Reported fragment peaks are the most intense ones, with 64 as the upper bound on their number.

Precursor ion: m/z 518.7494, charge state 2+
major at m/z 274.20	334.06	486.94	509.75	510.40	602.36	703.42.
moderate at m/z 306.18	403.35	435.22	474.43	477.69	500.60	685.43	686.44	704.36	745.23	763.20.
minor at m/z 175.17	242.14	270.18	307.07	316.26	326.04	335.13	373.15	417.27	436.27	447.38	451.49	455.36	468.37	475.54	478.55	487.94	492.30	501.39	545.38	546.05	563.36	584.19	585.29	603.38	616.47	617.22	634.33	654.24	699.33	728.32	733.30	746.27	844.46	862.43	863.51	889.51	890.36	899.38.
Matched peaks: y(1) (175.17), y(2) (274.20), y(3) (403.35), y(4) (474.43), y(5) (602.36), y(6) (703.42), y(7) (889.51), b(2) (334.06), b(3) (435.22), b(4) (563.36), b(5) (634.33), b(6) (763.20), b(7) (862.43), y(6)-H2O (685.43), b(2)-H2O (316.26), b(3)-H2O (417.27), b(4)-H2O (545.38), b(6)-H2O (745.23), b(7)-H2O (844.46), a(2) (306.18), parent-H2O^2+ (509.75), y(4) isotope (475.54), y(5) isotope (603.38), y(6) isotope (704.36), b(7) isotope (863.51), y(7) isotope (890.36)
Peptide: M[+15.9949]WTQAEVR, 98%
Formula: C44H69N13O14S
Theoretical neutral mass: 1035.4808 Da
Intensity explained: 71%
Backbone bonds with an ion: 7 of 7
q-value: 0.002
Observed mass: 1035.484 Da
Order not shown by the fragments: none

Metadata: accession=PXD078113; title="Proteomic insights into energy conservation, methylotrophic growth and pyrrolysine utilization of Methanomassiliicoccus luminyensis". The sample originates from Methanomassiliicoccus luminyensis B10. Experimental condition: strain: B10 (DSM 25720); material: cell pellet; medium: Mpt1 medium with 16.7 mM trimethylamine; setting: anoxic batch culture, H2/CO2 80:20, 37 °C, dark; time: early exponential growth phase; extract: whole-cell protein, SDS-PAGE in-gel digest. Cleaved with trypsin. Instrument: LTQ Orbitrap (fragmentation by CID). Fragment m/z values are accurate only to about 0.5.